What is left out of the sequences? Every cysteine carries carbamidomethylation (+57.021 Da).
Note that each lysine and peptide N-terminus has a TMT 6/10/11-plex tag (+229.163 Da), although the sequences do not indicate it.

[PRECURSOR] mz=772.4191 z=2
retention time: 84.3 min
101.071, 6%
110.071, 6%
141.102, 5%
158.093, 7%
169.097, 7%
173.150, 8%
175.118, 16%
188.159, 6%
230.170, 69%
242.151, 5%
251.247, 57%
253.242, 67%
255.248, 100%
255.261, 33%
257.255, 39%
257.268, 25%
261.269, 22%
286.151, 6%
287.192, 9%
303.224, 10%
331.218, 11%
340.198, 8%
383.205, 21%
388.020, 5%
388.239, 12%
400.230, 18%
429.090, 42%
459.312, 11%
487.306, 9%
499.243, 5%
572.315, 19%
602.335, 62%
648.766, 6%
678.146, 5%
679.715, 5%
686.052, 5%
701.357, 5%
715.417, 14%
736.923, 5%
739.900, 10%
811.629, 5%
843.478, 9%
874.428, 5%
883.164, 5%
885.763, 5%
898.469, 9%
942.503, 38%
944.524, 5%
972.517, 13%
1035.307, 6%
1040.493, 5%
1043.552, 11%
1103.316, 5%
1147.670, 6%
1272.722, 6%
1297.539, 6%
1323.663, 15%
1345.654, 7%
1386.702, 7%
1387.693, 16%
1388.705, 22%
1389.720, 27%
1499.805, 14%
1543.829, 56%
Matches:
1) TGVDLQEATPAGR: very high
Mods: only the fixed ones; Molecular formula: C62[13C]4H111N18[15N]O23; Bond coverage: 10 of 12; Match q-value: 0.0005; Taxon: Cyprinodon variegatus; Neutral mass: 1542.824 Da
What each peak is: {"y1": 175.118, "y4": 400.230, "y6": 572.315, "y7": 701.357, "y9": 942.503, "b1": 331.218, "b2": 388.239, "b3": 487.306, "b4": 602.335, "b5": 715.417, "b6": 843.478, "b7": 972.517, "b8": 1043.552, "y1-NH3": 158.093, "y3-NH3": 286.151, "y4-NH3": 383.205, "y10-NH3": 1040.493, "a1": 303.224, "a3": 459.312, "a7": 944.524, "precursor": 1543.829, "imm. Q": 101.071, "cleaved tag": 230.170}

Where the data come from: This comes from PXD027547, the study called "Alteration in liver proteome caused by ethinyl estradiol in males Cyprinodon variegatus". Biological source: Cyprinodon variegatus. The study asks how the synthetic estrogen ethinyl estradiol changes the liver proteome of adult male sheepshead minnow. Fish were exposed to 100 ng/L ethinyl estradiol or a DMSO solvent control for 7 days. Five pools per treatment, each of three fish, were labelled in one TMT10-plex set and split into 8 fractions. Sample conditions: run type: fraction series; material: liver; sex: male; TMT mix: 5 ethinyl estradiol 100 ng/L pools and 5 solvent control (DMSO) pools; time: 7 days exposure. Cleaved with trypsin. The measurements were made on LTQ Orbitrap Elite.